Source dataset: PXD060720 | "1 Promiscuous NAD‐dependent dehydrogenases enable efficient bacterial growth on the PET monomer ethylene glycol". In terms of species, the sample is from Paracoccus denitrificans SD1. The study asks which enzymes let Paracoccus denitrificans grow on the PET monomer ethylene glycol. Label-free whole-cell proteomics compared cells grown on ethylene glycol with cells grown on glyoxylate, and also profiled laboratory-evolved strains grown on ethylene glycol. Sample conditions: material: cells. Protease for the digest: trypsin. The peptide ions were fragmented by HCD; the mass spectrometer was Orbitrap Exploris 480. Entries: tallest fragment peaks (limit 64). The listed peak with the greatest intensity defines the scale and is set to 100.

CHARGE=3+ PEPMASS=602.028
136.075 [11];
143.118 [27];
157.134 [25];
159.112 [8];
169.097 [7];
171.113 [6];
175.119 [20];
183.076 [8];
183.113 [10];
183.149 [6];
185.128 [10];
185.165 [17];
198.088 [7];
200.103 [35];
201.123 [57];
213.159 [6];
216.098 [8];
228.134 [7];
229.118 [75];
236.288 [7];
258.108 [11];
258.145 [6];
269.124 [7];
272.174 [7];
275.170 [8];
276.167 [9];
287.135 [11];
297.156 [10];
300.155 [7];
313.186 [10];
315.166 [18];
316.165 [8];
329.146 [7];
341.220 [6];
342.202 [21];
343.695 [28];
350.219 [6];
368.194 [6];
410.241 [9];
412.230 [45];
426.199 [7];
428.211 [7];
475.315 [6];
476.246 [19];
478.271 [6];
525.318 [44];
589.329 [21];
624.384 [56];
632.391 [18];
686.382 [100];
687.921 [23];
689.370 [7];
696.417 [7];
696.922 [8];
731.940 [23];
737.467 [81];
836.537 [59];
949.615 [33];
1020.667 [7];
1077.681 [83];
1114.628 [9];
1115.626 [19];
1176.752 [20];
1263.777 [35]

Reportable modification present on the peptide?
None to report.

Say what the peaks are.
275.17	y2 +QK
412.23	y3 +H
525.32	y4 +L
624.38	y5 +V
737.47	y6 +I
836.54	y7 +V
949.62	y8 +L
475.32	y8++
1020.67	y9 +A
1077.68	y10 +G
1176.75	y11 +V
1263.78	y12 +S
632.39	y12++
696.42	y13++ +Q
731.94	y14++ +A
229.12	b2 +LD
342.20	b3 +I
258.15	y2-NH3
201.12	a2
157.13	int(IA-CO)
185.13	int(IA)
185.17	int(LV-CO)
198.09	int(QS-H2O)
200.10	int(AQ)
213.16	int(LV)
216.10	int(QS)
228.13	int(VGA)
269.12	int(AQS-H2O)
287.14	int(AQS)
297.16	int(QSV-H2O)
300.16	int(DIA)
313.19	int(IAQ)
315.17	int(QSV)
341.22	int(VGAL)
350.22	int(VLH)
428.21	int(DIAQ)
696.92	y13++ iso1

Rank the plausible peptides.
LDIAQSVGALVIVLHQK (prob. 99%)

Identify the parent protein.
CHAD domain containing protein (Pden_0072, A1AY45), residues 455 to 471.

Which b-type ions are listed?
b2 and b3.

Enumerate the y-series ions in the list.
y2, y3, y4, y5, y6, y7, y8, y9, y10, y11, y12, y13 and y14.